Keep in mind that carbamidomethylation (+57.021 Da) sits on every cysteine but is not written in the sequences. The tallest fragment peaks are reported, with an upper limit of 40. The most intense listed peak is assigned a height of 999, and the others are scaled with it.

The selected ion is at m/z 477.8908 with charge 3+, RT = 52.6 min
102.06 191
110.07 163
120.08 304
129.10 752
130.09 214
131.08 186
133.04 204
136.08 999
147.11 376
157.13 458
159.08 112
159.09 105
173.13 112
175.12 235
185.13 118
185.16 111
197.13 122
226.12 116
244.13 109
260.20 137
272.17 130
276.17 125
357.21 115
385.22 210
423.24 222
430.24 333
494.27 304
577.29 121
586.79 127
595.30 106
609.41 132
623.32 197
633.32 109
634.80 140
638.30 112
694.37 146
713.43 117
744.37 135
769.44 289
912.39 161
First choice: YDKICEEAFTR
Match confidence: 0.99
Modifications: only the fixed ones | Chemical formula: C62H94N16O21S | Theoretical neutral mass: 1430.6500 Da | Matched intensity: 39% | Bonds covered: 8 of 10 | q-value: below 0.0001
Assignments: Y immonium (136.08); y4+ (494.27); F immonium (120.08); y1+ (175.12); y3+ (423.24); C(cam) immonium (133.04); y5+ (623.32); E immonium (102.06); y7+ (912.39); y10++ (634.80); y2+ (276.17); y9++ (577.29); internal DKI (357.21)

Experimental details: The sample material stems from Mus musculus. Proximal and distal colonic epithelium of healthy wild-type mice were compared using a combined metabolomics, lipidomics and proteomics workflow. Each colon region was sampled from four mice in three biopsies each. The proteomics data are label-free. The sample: genotype: wild type; health: healthy. The protease used was trypsin. The measurements used Q Exactive HF-X as the mass spectrometer and HCD for fragmentation.